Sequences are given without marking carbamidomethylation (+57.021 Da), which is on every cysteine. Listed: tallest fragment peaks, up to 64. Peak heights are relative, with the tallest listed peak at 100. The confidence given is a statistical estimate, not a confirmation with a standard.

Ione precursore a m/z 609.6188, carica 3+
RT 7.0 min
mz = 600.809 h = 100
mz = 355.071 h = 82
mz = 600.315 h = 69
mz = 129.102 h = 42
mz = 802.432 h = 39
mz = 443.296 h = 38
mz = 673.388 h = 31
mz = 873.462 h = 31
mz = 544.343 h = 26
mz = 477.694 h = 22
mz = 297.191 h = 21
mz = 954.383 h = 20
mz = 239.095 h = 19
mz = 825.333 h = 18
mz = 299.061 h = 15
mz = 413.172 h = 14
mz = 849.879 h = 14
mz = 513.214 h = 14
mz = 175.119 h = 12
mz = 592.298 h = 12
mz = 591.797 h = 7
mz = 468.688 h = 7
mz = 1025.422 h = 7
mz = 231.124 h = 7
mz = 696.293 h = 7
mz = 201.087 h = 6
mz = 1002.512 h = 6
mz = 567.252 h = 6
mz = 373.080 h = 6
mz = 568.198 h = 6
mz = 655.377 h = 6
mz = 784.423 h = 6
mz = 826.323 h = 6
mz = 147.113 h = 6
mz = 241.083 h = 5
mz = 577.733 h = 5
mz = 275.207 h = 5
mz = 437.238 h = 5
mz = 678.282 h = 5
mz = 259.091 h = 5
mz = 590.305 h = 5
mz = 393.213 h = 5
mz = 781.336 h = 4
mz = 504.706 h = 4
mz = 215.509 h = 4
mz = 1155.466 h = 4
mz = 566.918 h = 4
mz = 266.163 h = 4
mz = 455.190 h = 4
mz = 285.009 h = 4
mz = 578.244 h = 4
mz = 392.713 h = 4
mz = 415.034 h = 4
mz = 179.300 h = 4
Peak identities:
- 129.102: y1-H2O
- 147.113: y1
- 201.087: int(EA)
- 241.083: int(EE-H2O)
- 259.091: int(EE)
- 266.163: b2
- 275.207: y2
- 297.191: int(PAK)
- 392.713: y7-H2O++
- 393.213: y7-NH3++
- 413.172: b7++
- 437.238: y8++
- 443.296: y4
- 468.688: b8-H2O++
- 477.694: b8++
- 504.706: b9-NH3++
- 513.214: b9++
- 544.343: y5
- 566.918: y15+++
- 567.252: b5
- 577.733: b10++
- 655.377: y6-H2O
- 673.388: y6
- 678.282: b6-H2O
- 696.293: b6
- 781.336: y14++
- 784.423: y7-H2O
- 802.432: y7
- 825.333: b7
- 849.879: y15++
- 873.462: y8
- 954.383: b8
- 1002.512: y9
- 1025.422: b9
Best match: KHEDGEEEAEETPAKK (99%)
Mods: none
Formula: C75H119N21O32
Explained intensity: 54%
Bonds covered: 12 of 15
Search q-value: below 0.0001
Organism: Nasonia vitripennis
Precursor neutral mass: 1825.835 Da
Order not fixed by the main ion series: E3-G5, P13-A14

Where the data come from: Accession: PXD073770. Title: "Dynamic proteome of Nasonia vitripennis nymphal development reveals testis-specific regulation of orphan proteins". Source species: Nasonia vitripennis. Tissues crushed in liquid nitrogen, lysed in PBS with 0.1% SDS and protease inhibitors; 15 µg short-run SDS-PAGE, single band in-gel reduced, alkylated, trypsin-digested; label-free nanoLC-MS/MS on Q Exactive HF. Digestion enzyme: trypsin. Recorded on Q Exactive HF.